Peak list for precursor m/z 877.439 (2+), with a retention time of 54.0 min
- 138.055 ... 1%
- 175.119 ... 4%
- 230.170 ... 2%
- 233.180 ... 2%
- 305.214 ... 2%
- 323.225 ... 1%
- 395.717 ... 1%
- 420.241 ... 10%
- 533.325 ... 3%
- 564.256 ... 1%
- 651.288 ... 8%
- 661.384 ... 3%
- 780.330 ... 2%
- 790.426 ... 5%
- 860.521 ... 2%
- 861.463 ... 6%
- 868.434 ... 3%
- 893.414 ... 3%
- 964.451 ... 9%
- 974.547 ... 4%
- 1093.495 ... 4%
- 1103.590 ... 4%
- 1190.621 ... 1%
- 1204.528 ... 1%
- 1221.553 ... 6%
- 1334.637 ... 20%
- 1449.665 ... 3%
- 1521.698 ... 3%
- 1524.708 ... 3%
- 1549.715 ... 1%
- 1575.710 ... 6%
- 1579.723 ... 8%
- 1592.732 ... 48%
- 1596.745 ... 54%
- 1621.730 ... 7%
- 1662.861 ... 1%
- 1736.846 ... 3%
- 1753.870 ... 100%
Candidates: {"(+304.21)-DIQEALESC(+57.02)QTR": 0.99}
Modified residues: a TMTpro tag on the N-terminus and carbamidomethylation on C9; Elemental formula: C65[13C]7H121N19[15N]2O27S; Calculated mass: 1752.8637 Da; Explained intensity: 58%; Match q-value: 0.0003; Protein: Transmembrane and coiled-coil domain family 3 (Tmcc3, A0ABK0LNJ4); Position in protein: 419-430; Organism: Rattus norvegicus
Assigned peaks:
- 138.055 ... 1% <none>
- 175.119 ... 4% <y1>
- 230.170 ... 2% <none>
- 233.180 ... 2% <none>
- 305.214 ... 2% <tag ion>
- 323.225 ... 1% <none>
- 395.717 ... 1% <none>
- 420.241 ... 10% <b1>
- 533.325 ... 3% <b2>
- 564.256 ... 1% <y4>
- 651.288 ... 8% <y5>
- 661.384 ... 3% <b3>
- 780.330 ... 2% <y6>
- 790.426 ... 5% <b4>
- 860.521 ... 2% <none>
- 861.463 ... 6% <b5>
- 868.434 ... 3% <p-H2O++>
- 893.414 ... 3% <y7>
- 964.451 ... 9% <y8>
- 974.547 ... 4% <b6>
- 1093.495 ... 4% <y9>
- 1103.590 ... 4% <b7>
- 1190.621 ... 1% <b8>
- 1204.528 ... 1% <y10-NH3>
- 1221.553 ... 6% <y10>
- 1334.637 ... 20% <y11>
- 1449.665 ... 3% <none>
- 1521.698 ... 3% <none>
- 1524.708 ... 3% <none>
- 1549.715 ... 1% <none>
- 1575.710 ... 6% <none>
- 1579.723 ... 8% <none>
- 1592.732 ... 48% <none>
- 1596.745 ... 54% <none>
- 1621.730 ... 7% <none>
- 1662.861 ... 1% <none>
- 1736.846 ... 3% <none>
- 1753.870 ... 100% <p>

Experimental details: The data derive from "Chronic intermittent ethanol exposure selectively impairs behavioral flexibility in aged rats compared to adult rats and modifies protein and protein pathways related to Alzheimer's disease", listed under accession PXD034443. Sampled organism(s): Rattus norvegicus. The sample: material: hippocampus; time: aged (70 weeks old at start); tmt mix: ethanol gavage and water gavage rats; fraction: 13. Proteins were cut into peptides with trypsin. Spectrometer: Q Exactive HF.